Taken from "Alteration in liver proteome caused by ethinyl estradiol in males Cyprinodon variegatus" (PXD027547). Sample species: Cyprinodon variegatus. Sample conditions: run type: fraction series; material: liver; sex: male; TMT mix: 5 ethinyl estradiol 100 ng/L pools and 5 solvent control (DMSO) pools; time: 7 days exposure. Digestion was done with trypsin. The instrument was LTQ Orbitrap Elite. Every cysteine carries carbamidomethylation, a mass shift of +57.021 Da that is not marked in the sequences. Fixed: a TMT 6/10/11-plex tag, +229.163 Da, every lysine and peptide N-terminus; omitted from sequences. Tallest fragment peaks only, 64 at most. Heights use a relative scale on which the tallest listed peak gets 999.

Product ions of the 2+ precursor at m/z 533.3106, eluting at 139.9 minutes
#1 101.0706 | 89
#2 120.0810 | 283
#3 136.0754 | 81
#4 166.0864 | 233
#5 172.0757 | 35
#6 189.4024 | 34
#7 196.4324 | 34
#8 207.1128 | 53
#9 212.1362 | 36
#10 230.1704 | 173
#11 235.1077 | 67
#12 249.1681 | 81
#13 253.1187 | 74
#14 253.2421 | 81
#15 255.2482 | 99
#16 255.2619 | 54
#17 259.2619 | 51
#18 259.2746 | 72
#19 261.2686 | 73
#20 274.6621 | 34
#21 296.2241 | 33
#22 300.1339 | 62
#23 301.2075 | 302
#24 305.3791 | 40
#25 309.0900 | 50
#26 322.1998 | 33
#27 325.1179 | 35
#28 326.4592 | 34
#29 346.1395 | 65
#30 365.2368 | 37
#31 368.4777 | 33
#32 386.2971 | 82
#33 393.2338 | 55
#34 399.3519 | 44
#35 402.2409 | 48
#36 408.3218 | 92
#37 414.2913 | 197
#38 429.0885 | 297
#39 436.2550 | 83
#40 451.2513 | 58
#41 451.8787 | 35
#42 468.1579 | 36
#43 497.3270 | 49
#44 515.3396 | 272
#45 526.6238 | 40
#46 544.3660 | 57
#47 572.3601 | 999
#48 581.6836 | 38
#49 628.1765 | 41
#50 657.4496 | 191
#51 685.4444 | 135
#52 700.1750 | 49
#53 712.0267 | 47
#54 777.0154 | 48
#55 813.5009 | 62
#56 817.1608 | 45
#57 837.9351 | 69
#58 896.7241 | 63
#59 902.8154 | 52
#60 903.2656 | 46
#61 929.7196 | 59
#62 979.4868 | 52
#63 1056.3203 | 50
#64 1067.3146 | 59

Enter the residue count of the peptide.
8 residues.

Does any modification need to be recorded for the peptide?
The answer is no.

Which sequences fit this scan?
AITGLQSF - secure, 99%

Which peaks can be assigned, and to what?
mz,ion
166.0864,y1
253.1187,y2
301.2075,b1
414.2913,b2
515.3396,b3
572.3601,b4
685.4444,b5
813.5009,b6
235.1077,y2-H2O
497.3270,b3-H2O
386.2971,a2
544.3660,a4
657.4496,a5
101.0706,imm. Q
120.0810,imm. F
230.1704,tag ion

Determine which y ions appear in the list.
y1 and y2.

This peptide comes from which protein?
Glutaryl-CoA dehydrogenase, mitochondrial (A0A3Q2DWH7), residues 429 to 436.

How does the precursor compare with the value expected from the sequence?
The calculated m/z is 533.3107, so the error is -0.2 ppm.

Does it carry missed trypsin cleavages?
Zero missed sites.